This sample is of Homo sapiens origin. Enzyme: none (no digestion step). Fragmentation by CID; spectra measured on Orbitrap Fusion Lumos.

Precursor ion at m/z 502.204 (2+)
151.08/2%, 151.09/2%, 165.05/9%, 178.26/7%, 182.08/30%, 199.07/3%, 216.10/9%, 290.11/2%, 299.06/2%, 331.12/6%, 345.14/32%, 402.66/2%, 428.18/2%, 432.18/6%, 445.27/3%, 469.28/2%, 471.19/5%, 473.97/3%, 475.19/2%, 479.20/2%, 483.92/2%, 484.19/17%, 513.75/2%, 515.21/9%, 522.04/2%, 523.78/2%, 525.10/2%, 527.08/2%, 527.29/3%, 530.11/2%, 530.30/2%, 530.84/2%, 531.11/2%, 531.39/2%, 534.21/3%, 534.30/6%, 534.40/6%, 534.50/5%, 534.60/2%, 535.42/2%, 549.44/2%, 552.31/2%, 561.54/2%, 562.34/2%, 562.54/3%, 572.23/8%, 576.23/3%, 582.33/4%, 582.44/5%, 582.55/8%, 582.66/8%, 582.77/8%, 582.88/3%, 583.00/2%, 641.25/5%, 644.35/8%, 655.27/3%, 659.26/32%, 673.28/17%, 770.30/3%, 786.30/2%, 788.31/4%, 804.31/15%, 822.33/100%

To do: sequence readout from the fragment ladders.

Charge 2+ and m/z 502.204 put the neutral mass of the precursor at 1002.393 Da.

y series, reading in from the C-terminus, initial value water plus a proton (19.018):
y1 182.08: +163.06 = Y
y2 345.14: +163.06 = Y
y3 432.18: +87.04 = S
y5 576.23: +144.05 = a gap consistent with G + S
y6 673.28: +97.05 = P
y7 788.31: +115.03 = D
From: last y ion; to: whole peptide (MH+); difference: 215.09 = a gap consistent with N + T, or Q + S

b series, read from the N-terminus, beginning at a proton (1.007):
b2 216.10: +215.09 = a gap consistent with N + T, or Q + S
b3 331.12: +115.02 = D
b4 428.18: +97.06 = P
b5 515.21: +87.03 = S
b6 572.23: +57.02 = G
b7 659.26: +87.03 = S
b8 822.33: +163.07 = Y
The last b ion falls 163.06 short of MH+ minus water, which corresponds to Y

What the steps support is <215.09>DPSGSYY; they leave the rest open.

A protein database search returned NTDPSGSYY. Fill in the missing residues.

NT weighs 215.091, for the gap of 215.09.
The whole peptide comes to 1002.393 Da, against 1002.393 measured.

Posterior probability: 0.99
Annotation: 182.08 -> y1, 345.14 -> y2, 432.18 -> y3, 576.23 -> y5, 673.28 -> y6, 788.31 -> y7, 216.10 -> b2, 331.12 -> b3, 428.18 -> b4, 515.21 -> b5, 572.23 -> b6, 659.26 -> b7, 822.33 -> b8, 471.19 -> y4-H2O, 655.27 -> y6-H2O, 770.30 -> y7-H2O, 199.07 -> b2-NH3, 641.25 -> b7-H2O, 804.31 -> b8-H2O